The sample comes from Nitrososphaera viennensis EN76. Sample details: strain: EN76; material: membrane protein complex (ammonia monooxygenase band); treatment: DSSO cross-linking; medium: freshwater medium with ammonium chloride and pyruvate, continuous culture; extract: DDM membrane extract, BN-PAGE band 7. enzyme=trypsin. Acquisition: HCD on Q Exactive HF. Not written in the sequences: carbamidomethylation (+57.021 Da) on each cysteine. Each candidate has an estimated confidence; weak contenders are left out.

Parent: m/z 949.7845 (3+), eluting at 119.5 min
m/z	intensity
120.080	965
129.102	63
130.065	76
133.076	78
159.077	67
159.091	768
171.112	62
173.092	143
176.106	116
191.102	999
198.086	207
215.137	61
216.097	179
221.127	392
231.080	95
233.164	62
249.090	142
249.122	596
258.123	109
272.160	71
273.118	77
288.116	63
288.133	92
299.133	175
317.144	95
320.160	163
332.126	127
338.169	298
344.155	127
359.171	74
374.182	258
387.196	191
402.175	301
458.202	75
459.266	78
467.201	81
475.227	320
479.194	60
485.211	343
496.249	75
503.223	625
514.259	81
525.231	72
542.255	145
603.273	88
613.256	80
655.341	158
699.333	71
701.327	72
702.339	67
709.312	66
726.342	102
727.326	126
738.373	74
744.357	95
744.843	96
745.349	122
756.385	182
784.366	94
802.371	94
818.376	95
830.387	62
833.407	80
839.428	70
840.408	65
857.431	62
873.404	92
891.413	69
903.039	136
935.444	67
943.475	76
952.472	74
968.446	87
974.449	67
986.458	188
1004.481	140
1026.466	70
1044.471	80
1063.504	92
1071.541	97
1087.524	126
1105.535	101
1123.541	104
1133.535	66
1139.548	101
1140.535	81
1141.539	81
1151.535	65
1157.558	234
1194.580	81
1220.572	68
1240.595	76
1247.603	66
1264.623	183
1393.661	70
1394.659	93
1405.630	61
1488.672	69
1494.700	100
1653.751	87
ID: GSAWTPTTGNAITM[Oxidation]TFIETGANTGIFTA
Posterior probability: 90%
Other candidates: n/a
PTMs: oxidation on M14
Molecular formula: C125H191N31O43S
Precursor error: -4.1 ppm
Intensity explained: 64%
Cleavage: one end was not made by the enzyme
Order taken from the database: G1-A3, P6-T7, G9-A11, T13-M14, T15-F16, I17-E18, T19-I25, T27-A28
Annotation: 191.102 (y2 +TA); 338.169 (y3 +F); 952.472 (y10); 1194.580 (y12 +IE); 216.097 (b3 +GSA); 402.175 (b4 +W); 503.223 (b5 +T); 701.327 (b7 +PT); 802.371 (b8 +T); 1044.471 (b11 +GNA); 1157.558 (b12 +I); 1405.630 (b14 +TM[Oxidation]); 1653.751 (b16 +TF); 173.092 (y2-H2O); 320.160 (y3-H2O); 833.407 (y9-H2O); 935.444 (y10-NH3); 1063.504 (y11-H2O); 198.086 (b3-H2O); 485.211 (b5-H2O); 784.366 (b8-H2O); 1026.466 (b11-H2O); 1139.548 (b12-H2O); 1140.535 (b12-NH3); 1240.595 (b13-H2O); 1488.672 (b15-H2O); 374.182 (a4); 475.227 (a5); 159.077 (int. SA); 171.112 (int. GI); 215.137 (int. IT); 221.127 (int. TF-CO); 231.080 (int. TM[Oxidation]-H2O); 249.090 (int. TM[Oxidation]); 249.122 (int. TF); 258.123 (int. AW); 272.160 (int. TGI); 273.118 (int. TGN); 288.116 (int. ETG); 288.133 (int. WT); 344.155 (int. TGNA); 359.171 (int. AWT); 542.255 (int. PTTGNA); 120.080 (immonium F); 159.091 (immonium W); 1141.539 (b12-NH3+i)